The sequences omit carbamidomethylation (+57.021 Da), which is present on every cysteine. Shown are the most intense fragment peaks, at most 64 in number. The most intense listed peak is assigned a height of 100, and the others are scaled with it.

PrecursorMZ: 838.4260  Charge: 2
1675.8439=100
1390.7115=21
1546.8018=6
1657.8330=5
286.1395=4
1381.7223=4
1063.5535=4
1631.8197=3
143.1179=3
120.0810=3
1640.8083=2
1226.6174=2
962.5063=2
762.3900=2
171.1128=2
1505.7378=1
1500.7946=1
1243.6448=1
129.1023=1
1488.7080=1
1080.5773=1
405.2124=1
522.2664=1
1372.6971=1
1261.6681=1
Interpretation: GIDFYTSITRARFE (prob. 90%)
Chemical formula: C76H114N20O23
Monoisotopic mass: 1674.8366 Da
Explained intensity: 88%
Bonds covered: 6 of 13
Neutral mass: 1674.837 Da
Order not shown by the fragments: G1-I2, T6-R10, A11-R12, F13-E14
Marked peaks: 120.0810 (imm F); 143.1179 (a2); 171.1128 (b2); 286.1395 (b3); 522.2664 (y4); 762.3900 (y6-NH3); 962.5063 (y8-NH3); 1063.5535 (y9-NH3); 1080.5773 (y9); 1226.6174 (y10-NH3); 1243.6448 (y10); 1372.6971 (y11-H2O); 1381.7223 (b12); 1390.7115 (y11); 1488.7080 (y12-NH3); 1505.7378 (y12); 1675.8439 (precursor)

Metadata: The sample under study is from Homo sapiens. Experimental condition: strain: HEK 293T cells (expression host); material: purified recombinant Sgk3 protein; extract: GluC digest. Protease for the digest: Glu-C. Acquisition instrument: Q Exactive. Fragment peaks have been charge-reduced to 1+ wherever their charge could be determined.